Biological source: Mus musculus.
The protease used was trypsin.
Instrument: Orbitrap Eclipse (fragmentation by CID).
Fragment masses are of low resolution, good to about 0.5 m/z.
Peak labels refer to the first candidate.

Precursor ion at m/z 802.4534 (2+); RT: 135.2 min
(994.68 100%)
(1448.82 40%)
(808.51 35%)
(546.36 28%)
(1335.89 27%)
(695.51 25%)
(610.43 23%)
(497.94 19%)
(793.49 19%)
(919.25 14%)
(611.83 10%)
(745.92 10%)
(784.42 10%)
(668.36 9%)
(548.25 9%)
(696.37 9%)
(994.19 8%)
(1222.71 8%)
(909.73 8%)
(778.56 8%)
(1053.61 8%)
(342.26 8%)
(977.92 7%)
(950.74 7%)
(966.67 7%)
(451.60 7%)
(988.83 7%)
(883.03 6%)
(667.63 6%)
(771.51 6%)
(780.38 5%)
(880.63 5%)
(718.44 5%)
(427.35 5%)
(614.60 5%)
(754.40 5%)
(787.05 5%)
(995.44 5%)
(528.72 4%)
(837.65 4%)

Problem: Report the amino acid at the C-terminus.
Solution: H = histidine.

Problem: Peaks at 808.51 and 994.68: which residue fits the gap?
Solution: Here the gap is 186.17, a match for tryptophan (W) with its residue mass of 186.08.

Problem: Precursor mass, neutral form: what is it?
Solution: The expression (m/z − 1.00728) × 2 evaluates to 1602.892 Da.

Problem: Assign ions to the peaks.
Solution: y5 at 610.43 | y7 at 909.73 | y8(2+) at 528.72 | b3 at 548.25 | b4 at 695.51 | b5 at 808.51 | b6 at 994.68 | b8 at 1222.71 | b9 at 1335.89 | b10 at 1448.82 | y6-H2O at 778.56 | a4 at 667.63 | a6 at 966.67 | parent-H2O(2+) at 793.49 | b4 isotope at 696.37

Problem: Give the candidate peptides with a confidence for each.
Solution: [TMTpro]-TAAFIWPMLIH (confidence 0.99)

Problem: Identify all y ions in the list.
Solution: y5, y7 and y8.

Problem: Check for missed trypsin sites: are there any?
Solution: No site was missed.